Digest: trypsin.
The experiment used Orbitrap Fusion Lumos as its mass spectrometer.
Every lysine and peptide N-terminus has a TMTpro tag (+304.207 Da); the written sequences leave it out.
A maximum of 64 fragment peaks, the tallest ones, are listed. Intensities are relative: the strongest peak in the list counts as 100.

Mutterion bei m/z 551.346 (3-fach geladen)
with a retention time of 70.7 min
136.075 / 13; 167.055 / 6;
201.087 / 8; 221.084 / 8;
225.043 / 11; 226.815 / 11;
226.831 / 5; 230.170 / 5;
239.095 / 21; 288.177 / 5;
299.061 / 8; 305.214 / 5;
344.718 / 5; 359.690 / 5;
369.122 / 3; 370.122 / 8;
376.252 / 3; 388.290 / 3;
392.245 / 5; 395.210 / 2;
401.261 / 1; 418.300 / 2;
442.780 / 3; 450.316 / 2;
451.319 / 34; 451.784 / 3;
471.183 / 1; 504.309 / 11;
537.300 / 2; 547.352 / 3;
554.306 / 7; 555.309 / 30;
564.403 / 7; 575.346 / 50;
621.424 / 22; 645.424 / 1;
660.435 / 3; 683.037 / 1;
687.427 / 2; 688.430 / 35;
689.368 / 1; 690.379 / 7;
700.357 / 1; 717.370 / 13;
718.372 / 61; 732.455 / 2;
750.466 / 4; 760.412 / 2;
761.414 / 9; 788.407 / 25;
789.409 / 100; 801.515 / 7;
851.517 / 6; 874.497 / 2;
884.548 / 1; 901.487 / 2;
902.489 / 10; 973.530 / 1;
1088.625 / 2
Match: AQAIITEGLK [confident, 99%]
Theoretical neutral mass: 1651.0166 Da; Matched intensity: 31%; Peptide ends: one end was not made by the enzyme; Residues whose order the peaks leave open: none
Assignments:
305.214	cleaved tag
376.252	b1
451.319	y1
504.309	b2
547.352	a3
564.403	y2
575.346	b3
621.424	y3
660.435	a4
688.430	b4
732.455	y4-H2O
750.466	y4
801.515	b5
851.517	y5
884.548	b6-H2O
1088.625	b8